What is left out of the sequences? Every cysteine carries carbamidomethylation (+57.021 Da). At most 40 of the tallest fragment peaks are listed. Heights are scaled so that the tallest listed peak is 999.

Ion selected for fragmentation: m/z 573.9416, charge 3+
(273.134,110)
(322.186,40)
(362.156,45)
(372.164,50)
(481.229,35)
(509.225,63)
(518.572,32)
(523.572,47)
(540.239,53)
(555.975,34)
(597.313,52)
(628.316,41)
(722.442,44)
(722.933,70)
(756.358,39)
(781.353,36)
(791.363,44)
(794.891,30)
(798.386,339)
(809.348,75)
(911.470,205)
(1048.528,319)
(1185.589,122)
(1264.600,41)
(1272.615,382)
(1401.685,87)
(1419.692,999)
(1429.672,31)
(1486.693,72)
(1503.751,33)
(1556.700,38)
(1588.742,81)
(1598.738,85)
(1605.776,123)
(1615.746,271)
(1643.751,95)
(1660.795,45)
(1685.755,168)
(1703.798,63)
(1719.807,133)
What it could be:
1. NWFSHHLSNFQFR	secure
PTMs: none | Elemental formula: C81H106N24O19 | Calculated monoisotopic mass: 1718.8066 Da | Matched intensity: 70% | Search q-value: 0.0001 | Organism: Mus musculus | Precursor neutral mass: 1718.803 Da | Stretches of unproven order: S8-N9, F10-Q11, F12-R13
Peak labels:
(273.134,110) a2
(322.186,40) y2
(362.156,45) int(SHH)
(372.164,50) int(FSH)
(481.229,35) unknown
(509.225,63) int(FSHH)
(518.572,32) unknown
(523.572,47) unknown
(540.239,53) unknown
(555.975,34) unknown
(597.313,52) y4
(628.316,41) unknown
(722.442,44) unknown
(722.933,70) unknown
(756.358,39) unknown
(781.353,36) y6-NH3
(791.363,44) unknown
(794.891,30) unknown
(798.386,339) y6
(809.348,75) b6
(911.470,205) y7
(1048.528,319) y8
(1185.589,122) y9
(1264.600,41) unknown
(1272.615,382) y10
(1401.685,87) y11-H2O
(1419.692,999) y11
(1429.672,31) unknown
(1486.693,72) unknown
(1503.751,33) unknown
(1556.700,38) unknown
(1588.742,81) y12-NH3
(1598.738,85) unknown
(1605.776,123) y12
(1615.746,271) unknown
(1643.751,95) unknown
(1660.795,45) unknown
(1685.755,168) unknown
(1703.798,63) unknown
(1719.807,133) p

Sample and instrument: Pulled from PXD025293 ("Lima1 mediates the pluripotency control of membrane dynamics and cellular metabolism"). The sample comes from Mus musculus. Recorded for this sample: treatment: proximity-dependent biotinylation of Lima1 interactors; extract: anti-biotin antibody enrichment of biotinylated peptides. The enzyme used for digestion was trypsin. Source instrument: timsTOF Pro. These are deconvoluted peaks, so an ion of higher charge, the precursor included, can appear at its 1+ m/z.